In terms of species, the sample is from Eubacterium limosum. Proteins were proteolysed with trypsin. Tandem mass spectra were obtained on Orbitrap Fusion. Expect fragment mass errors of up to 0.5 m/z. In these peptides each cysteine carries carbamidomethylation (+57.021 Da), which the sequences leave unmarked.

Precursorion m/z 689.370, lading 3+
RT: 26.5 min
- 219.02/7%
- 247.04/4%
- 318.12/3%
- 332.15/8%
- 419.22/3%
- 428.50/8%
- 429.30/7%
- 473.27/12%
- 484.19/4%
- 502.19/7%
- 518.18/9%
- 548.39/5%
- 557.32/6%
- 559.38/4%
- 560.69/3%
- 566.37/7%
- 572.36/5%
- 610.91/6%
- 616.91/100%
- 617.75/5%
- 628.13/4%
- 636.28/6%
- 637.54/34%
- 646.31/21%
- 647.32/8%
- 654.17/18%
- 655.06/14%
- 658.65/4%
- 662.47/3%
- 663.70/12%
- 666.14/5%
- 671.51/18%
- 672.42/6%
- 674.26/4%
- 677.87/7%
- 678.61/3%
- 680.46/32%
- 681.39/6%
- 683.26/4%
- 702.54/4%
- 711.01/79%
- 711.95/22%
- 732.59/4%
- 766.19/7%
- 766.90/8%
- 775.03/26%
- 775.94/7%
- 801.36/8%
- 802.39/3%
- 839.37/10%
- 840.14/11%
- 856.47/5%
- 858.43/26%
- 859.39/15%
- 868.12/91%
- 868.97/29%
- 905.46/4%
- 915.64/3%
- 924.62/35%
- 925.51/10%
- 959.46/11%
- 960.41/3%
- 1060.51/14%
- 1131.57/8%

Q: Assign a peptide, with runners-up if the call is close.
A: AFIGEQPTAPVVPSDGQKPK, probability 0.99

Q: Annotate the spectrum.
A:
- b(2), 219.02
- b(3), 332.15
- b(5), 518.18
- y(5), 557.32
- y(18)+++, 616.91
- b(6), 646.31
- b(6) isotope, 647.32
- y(13)++, 662.47
- y(14)++, 711.01
- y(15)++ or b(16)-H2O++, 775.03
- y(8), 856.47
- y(17)++, 868.12
- y(18)++, 924.62

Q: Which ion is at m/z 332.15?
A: The annotation at m/z 332.15 is b(3), which stands for the first 3 residues (AFI), charge 1+.